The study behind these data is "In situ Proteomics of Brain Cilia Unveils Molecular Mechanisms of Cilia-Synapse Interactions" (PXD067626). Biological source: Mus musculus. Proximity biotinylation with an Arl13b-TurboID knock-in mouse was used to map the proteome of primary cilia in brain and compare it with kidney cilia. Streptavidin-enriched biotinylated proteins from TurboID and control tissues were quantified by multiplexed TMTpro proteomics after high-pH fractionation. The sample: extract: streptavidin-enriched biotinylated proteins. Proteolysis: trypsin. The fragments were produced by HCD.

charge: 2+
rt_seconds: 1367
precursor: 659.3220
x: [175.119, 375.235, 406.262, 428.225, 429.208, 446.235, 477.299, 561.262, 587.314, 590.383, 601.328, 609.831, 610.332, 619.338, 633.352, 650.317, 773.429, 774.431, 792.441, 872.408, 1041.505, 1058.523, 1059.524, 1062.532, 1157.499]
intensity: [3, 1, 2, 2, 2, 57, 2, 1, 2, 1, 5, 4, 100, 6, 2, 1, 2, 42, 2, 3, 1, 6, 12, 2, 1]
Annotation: 175.119 = y1, 446.235 = y4, 561.262 = y5, 406.262 = b1, 477.299 = b2, 590.383 = b3, 872.408 = b5, 428.225 = y4-H2O, 429.208 = y4-NH3, 774.431 = b5-H3PO4, 610.332 = precursor-H3PO4(2+), 650.317 = precursor-H2O(2+)
Top candidate: [TMTpro]-TALS[Phospho]DPSSR [99%]
Mods: a TMTpro tag on the N-terminus and phosphorylation on S4
Precursor mass error: -0.3 ppm
Matched intensity: 82%
Bonds covered: 6 of 8
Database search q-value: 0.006
Protein: HECT-type E3 ubiquitin transferase (Herc1, E9PZP8)
Location: 2733-2741
Taxon: Mus musculus
Stretches of unproven order: P6-S8